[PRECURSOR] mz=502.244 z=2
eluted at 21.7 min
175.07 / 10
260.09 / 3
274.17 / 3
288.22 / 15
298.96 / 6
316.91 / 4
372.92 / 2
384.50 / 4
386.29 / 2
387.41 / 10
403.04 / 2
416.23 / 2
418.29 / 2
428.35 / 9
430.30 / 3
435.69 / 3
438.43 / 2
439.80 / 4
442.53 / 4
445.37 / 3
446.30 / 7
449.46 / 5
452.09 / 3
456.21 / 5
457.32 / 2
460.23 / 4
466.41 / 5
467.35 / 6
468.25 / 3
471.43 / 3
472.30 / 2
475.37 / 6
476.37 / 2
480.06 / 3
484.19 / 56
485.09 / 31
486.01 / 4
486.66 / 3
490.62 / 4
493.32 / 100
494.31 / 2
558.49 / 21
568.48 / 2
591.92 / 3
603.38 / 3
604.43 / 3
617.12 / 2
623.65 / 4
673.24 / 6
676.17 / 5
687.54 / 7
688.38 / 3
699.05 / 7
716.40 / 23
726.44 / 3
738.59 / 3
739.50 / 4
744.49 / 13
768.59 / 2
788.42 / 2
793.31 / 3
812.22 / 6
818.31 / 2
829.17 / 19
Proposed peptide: (+27.99)-SGSGEGNVLR
Estimated confidence: 90%
PTMs: formylation on the N-terminus
Calculated mass: 1002.4730 Da
Explained intensity: 48%
Cleavages seen: 6 of 9
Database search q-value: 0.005
Fragment ions:
175.07 / 10 <y1>
260.09 / 3 <b3>
274.17 / 3 <unassigned>
288.22 / 15 <y2>
298.96 / 6 <unassigned>
316.91 / 4 <unassigned>
372.92 / 2 <unassigned>
384.50 / 4 <unassigned>
386.29 / 2 <unassigned>
387.41 / 10 <y3>
403.04 / 2 <unassigned>
416.23 / 2 <unassigned>
418.29 / 2 <unassigned>
428.35 / 9 <b5-H2O>
430.30 / 3 <unassigned>
435.69 / 3 <unassigned>
438.43 / 2 <unassigned>
439.80 / 4 <unassigned>
442.53 / 4 <unassigned>
445.37 / 3 <unassigned>
446.30 / 7 <b5>
449.46 / 5 <unassigned>
452.09 / 3 <unassigned>
456.21 / 5 <unassigned>
457.32 / 2 <unassigned>
460.23 / 4 <unassigned>
466.41 / 5 <unassigned>
467.35 / 6 <unassigned>
468.25 / 3 <unassigned>
471.43 / 3 <unassigned>
472.30 / 2 <unassigned>
475.37 / 6 <unassigned>
476.37 / 2 <unassigned>
480.06 / 3 <unassigned>
484.19 / 56 <unassigned>
485.09 / 31 <unassigned>
486.01 / 4 <unassigned>
486.66 / 3 <unassigned>
490.62 / 4 <unassigned>
493.32 / 100 <precursor-H2O²⁺>
494.31 / 2 <unassigned>
558.49 / 21 <y5>
568.48 / 2 <unassigned>
591.92 / 3 <unassigned>
603.38 / 3 <unassigned>
604.43 / 3 <unassigned>
617.12 / 2 <unassigned>
623.65 / 4 <unassigned>
673.24 / 6 <unassigned>
676.17 / 5 <unassigned>
687.54 / 7 <y6>
688.38 / 3 <unassigned>
699.05 / 7 <unassigned>
716.40 / 23 <b8>
726.44 / 3 <y7-H2O>
738.59 / 3 <unassigned>
739.50 / 4 <unassigned>
744.49 / 13 <y7>
768.59 / 2 <unassigned>
788.42 / 2 <unassigned>
793.31 / 3 <unassigned>
812.22 / 6 <unassigned>
818.31 / 2 <unassigned>
829.17 / 19 <b9>

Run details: Source organism: Verticillium longisporum. The study compares the secreted proteins (exoproteome) of the vascular plant pathogen Verticillium longisporum grown in different media, including non-plant media, pectin-rich simulated xylem medium and xylem sap extracted from Brassica napus. Pre-grown mycelium was shifted into each medium for four days, and supernatant proteins were analysed by gel-based label-free LC-MS/MS. Supernatant proteins precipitated with TCA/acetone, separated by 12% SDS-PAGE, lanes cut into ten slices, in-gel trypsin digestion; C18 PepMap nano-LC with LTQ Velos Pro MS/MS; Proteome Discoverer Sequest/Mascot search, spectral counting. Recorded for this sample: strain: Vl43; material: culture supernatant (exoproteome); medium: simulated xylem medium; time: 4 days in test medium after 4 days pre-culture. Proteins were proteolysed with trypsin. Mass spectrometer: LTQ Orbitrap Velos. Fragmentation method: CID. Fragment tolerance: 0.5 m/z.